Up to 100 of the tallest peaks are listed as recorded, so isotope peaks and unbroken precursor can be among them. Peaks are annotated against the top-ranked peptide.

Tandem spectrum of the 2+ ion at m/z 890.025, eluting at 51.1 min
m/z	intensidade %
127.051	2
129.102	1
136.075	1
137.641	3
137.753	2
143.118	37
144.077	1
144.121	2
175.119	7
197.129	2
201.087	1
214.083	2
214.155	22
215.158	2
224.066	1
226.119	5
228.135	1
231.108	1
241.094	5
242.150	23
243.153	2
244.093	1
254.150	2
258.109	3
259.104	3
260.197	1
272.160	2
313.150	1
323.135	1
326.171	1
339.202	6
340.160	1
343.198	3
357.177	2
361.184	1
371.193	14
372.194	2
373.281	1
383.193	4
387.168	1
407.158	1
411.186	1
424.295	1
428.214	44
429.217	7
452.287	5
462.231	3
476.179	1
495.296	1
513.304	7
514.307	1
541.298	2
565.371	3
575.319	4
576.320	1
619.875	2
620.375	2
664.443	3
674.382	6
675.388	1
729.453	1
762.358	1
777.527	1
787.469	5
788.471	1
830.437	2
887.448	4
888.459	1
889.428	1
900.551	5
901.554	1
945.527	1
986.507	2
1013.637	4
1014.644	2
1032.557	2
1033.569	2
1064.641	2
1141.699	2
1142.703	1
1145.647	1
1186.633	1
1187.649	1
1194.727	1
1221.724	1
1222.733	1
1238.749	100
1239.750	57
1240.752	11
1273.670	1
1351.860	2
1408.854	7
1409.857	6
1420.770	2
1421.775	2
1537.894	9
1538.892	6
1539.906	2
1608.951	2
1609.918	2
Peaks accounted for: {"175.119": "y1+ +R", "361.184": "y3+ +AD", "462.231": "y4+ +T", "575.319": "y5+ +L", "674.382": "y6+ +V", "787.469": "y7+ +I", "900.551": "y8+ +L", "1013.637": "y9+ +L", "1141.699": "y10+ +Q", "1238.749": "y11+ +P", "619.875": "y11++", "1408.854": "y13+ +GI", "1537.894": "y14+ +E", "242.150": "b2+ +[Carbamidomethyl]-IA", "371.193": "b3+ +E", "428.214": "b4+ +G", "541.298": "b5+ +I", "1221.724": "y11-NH3+", "143.118": "a1+", "214.155": "a2+", "343.198": "a3+", "513.304": "a5+", "201.087": "AE internal", "226.119": "PQ internal", "258.109": "AEG internal", "339.202": "IPQ internal", "452.287": "IPQL internal", "565.371": "PQLLI internal", "664.443": "PQLLIV internal", "144.121": "a1+ isotope", "215.158": "a2+ isotope", "243.153": "b2+ isotope", "372.194": "b3+ isotope", "429.217": "b4+ isotope", "514.307": "a5+ isotope", "576.320": "y5+ isotope", "620.375": "y11++ isotope", "675.388": "y6+ isotope", "788.471": "y7+ isotope", "901.554": "y8+ isotope", "1014.644": "y9+ isotope", "1142.703": "y10+ isotope", "1222.733": "y11-NH3+ isotope", "1239.750": "y11+ isotope", "1240.752": "y11+ 2nd isotope", "1409.857": "y13+ isotope", "1538.892": "y14+ isotope", "1539.906": "y14+ 2nd isotope"}
Candidate: [Carbamidomethyl]-IAEGIPQLLIVLTADR (moderate)

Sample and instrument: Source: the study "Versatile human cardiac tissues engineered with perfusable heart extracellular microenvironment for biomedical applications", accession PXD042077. The material is from Sus scrofa domesticus. Sample conditions: material: decellularized heart extracellular matrix hydrogel. Cleavage enzyme: trypsin. The spectra come from Q Exactive HF, and fragmentation was by HCD.